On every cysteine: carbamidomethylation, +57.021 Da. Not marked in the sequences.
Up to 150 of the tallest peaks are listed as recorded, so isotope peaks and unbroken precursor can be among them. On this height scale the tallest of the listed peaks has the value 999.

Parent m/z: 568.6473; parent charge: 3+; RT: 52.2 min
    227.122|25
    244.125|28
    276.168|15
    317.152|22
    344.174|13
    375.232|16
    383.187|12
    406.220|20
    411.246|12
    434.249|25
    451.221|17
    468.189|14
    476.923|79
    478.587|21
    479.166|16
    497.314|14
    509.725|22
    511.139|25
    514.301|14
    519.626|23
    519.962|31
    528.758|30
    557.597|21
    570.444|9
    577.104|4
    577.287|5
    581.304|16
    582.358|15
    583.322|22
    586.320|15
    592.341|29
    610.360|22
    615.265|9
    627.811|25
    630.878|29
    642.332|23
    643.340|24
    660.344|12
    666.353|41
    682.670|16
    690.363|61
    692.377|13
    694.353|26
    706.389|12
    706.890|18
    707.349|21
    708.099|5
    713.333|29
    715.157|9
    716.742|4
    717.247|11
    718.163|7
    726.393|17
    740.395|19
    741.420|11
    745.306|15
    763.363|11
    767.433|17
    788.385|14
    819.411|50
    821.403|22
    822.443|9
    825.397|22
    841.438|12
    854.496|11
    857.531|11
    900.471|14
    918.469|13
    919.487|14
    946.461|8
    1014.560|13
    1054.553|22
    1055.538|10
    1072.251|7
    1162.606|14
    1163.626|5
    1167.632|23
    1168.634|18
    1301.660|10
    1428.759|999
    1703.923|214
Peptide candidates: {"FKPGIDKVEISDLDK": "high"}
Precursor mass error: +3.5 ppm; Explained intensity: 60%; Cleavages seen: 7 of 14; Measured neutral mass: 1702.920 Da
Peak identities: 577.287: y5, 690.363: y6 +I, 819.411: y7 +E, 918.469: y8 +V, 581.304: y10++ +DK, 666.353: y12++ +GI, 1428.759: y13 +P, 476.923: y13+++, 276.168: b2 +FK, 1014.560: b9, 244.125: y2-H2O, 900.471: y8-H2O, 451.221: y8-NH3++, 434.249: b8-H2O++, 1703.923: parent

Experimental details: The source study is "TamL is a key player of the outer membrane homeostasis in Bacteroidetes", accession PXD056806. The sample comes from Flavobacterium johnsoniae. Proteins were cut into peptides with trypsin. Instrument: timsTOF Pro.